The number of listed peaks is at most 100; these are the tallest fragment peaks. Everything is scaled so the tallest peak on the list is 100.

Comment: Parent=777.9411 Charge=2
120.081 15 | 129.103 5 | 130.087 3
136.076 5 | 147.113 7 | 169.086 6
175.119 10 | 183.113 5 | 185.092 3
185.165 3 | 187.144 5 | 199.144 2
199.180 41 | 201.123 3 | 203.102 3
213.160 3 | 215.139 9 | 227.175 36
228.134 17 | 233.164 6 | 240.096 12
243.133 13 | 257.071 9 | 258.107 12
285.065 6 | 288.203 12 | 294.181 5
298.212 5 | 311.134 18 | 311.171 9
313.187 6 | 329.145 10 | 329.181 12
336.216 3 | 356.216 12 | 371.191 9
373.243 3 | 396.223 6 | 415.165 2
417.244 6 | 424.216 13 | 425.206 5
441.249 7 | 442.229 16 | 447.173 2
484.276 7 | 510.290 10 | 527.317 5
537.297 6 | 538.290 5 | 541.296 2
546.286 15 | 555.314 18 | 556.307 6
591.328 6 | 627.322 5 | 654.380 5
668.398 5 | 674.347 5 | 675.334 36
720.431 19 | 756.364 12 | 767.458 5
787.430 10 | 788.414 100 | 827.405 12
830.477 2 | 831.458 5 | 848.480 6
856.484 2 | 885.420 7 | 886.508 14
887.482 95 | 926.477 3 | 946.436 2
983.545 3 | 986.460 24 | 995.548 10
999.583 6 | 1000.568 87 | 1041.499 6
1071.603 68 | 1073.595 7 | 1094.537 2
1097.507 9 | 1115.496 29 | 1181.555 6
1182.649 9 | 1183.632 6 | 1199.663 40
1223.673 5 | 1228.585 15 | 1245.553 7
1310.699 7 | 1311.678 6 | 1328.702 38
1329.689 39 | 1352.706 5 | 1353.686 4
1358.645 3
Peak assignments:
- y1, 175.119
- y2, 288.203
- y3, 417.244
- y4, 546.286
- y5, 675.334
- y6, 788.414
- y7, 887.482
- y8, 1000.568
- y9, 1071.603
- y10, 1199.663
- y11, 1328.702
- b2, 227.175
- b3, 356.216
- b4, 484.276
- b5, 555.314
- b6, 668.398
- b7, 767.458
- y8-NH3, 983.545
- y10-H2O²⁺, 591.328
- y11-H2O, 1310.699
- y11-NH3, 1311.678
- b5-H2O, 537.297
- b5-NH3, 538.290
- a2, 199.180
- a5, 527.317
- internal LV-CO, 185.165
- internal LV, 213.160
- internal LE-CO, 215.139
- internal EQ-H2O, 240.096
- internal LE, 243.133
- internal EQ, 258.107
- internal EQA-H2O, 311.134
- internal QAL, 313.187
- internal EQA, 329.145
- internal LEQ, 371.191
- internal LEQA, 442.229
Peptide: LLEQALVIEEQ(deam)LR
Match probability: 99%
Intensity explained: 61%
Backbone bonds with an ion: 11 of 12
Order not fixed by the main ion series: none
Probable co-eluting peptide: LNTLETEEWFFK, 2+, precursor 778.89. Ions: y1 147.113, b2 228.134, y2 294.181, b3 329.181, y3 441.249, y7 986.460, y8 1115.496, y9 1228.585

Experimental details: Material from Homo sapiens was analysed. Sample conditions: run type: fraction series; strain: HEK293; material: cells; fraction: 07. Protease: trypsin. Fragmented using HCD.